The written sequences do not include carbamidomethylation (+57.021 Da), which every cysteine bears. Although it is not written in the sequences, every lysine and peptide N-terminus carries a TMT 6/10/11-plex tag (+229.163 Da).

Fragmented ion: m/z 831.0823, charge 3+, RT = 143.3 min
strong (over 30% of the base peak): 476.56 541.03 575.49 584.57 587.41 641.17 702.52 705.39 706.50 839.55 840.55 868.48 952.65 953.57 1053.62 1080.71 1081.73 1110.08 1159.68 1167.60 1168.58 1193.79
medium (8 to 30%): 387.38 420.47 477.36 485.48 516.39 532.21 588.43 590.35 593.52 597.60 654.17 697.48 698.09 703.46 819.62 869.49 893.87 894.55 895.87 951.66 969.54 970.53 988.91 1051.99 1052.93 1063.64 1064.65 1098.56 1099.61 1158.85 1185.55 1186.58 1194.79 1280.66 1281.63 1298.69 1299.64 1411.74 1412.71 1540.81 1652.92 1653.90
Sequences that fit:
  CAEDYTESLLQLHDAEIVR	0.99
Modified residues: only the fixed ones | Formula: C104[13C]4H172N27[15N]O37S | Theoretical neutral mass: 2490.2263 Da | Precursor error: -0.5 ppm | Bonds covered: 15 of 18 | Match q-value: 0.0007 | Residues whose order the peaks leave open: A2-E3, I17-R19
Assigned peaks: y3 (387.38); y7^2 (420.47); b6^2 (485.48); y4 (516.39); y9^2 (541.03); y5 (587.41); y5 M+1 (588.43); b3 (590.35); b8^2 (593.52); y10^2 (597.60); b9-18^2 (641.17); y11^2 (654.17); y12^2 or b10-18^2 (697.48); y6 (702.52); y6 M+1 (703.46); b4 (705.39); y7 (839.55); y7 M+1 (840.55); b5 (868.48); b5 M+1 (869.49); b13^2 (895.87); y16^2 (951.66); y8 (952.65); b6 (969.54); b6 M+1 (970.53); b15^2 (988.91); y18^2 (1051.99); b16^2 (1052.93); y9-17 (1063.64); y9-17 M+1 (1064.65); y9 (1080.71); y9 M+1 (1081.73); b7 (1098.56); b7 M+1 (1099.61); b8-18 (1167.60); b8 (1185.55); b8 M+1 (1186.58); y10 (1193.79); y10 M+1 (1194.79); b9-18 (1280.66); b9 (1298.69); b10 (1411.74); b12 (1652.92)

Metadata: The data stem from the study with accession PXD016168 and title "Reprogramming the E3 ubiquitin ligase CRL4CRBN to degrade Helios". Sample: Homo sapiens. Conditions of this sample: run type: fraction series; strain: Jurkat; material: cells; health: T-cell acute lymphoblastic leukemia cell line; time: 4 hours; tmt channels: vehicle (DMSO) x3, ALV1 1 µM, ALV2 1 µM; fraction: 17. Protein cleavage by trypsin. For these measurements the instrument was Orbitrap Fusion Lumos and fragmentation was done by CID. MS2 resolution: low (0.5 m/z tolerance).